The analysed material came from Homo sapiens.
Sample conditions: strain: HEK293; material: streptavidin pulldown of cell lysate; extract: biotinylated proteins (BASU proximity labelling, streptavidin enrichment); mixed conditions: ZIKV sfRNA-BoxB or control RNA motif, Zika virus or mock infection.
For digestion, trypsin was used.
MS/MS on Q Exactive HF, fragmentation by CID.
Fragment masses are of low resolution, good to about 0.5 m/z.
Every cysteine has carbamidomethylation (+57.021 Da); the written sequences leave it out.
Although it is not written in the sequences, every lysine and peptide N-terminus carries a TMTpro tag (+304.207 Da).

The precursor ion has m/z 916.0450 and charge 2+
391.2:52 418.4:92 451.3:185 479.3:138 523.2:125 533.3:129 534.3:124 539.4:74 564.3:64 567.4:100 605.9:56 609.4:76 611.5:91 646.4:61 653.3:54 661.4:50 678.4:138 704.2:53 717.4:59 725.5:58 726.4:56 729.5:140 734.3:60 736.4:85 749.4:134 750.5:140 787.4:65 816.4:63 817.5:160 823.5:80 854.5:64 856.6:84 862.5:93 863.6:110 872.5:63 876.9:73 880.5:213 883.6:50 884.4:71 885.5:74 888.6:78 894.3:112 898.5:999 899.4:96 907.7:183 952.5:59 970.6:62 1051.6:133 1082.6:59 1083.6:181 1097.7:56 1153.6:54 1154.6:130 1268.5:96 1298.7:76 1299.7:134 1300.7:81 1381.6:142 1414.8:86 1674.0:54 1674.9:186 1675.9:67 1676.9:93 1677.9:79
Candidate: IDTTSFLANLK (near certain, 99%)
Modifications: only the fixed ones | Elemental formula: C71[13C]14H141N15[15N]4O24 | Calculated mass: 1830.0748 Da | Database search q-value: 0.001 | Order not shown by the fragments: T3-F6
Ion assignments: 451.3: y1, 564.3: y2, 678.4: y3, 749.4: y4, 862.5: y5, 1298.7: y9, 418.4: b1, 533.3: b2, 1082.6: b7, 1153.6: b8, 661.4: y3-NH3, 717.4: b4-H2O, 952.5: b6-NH3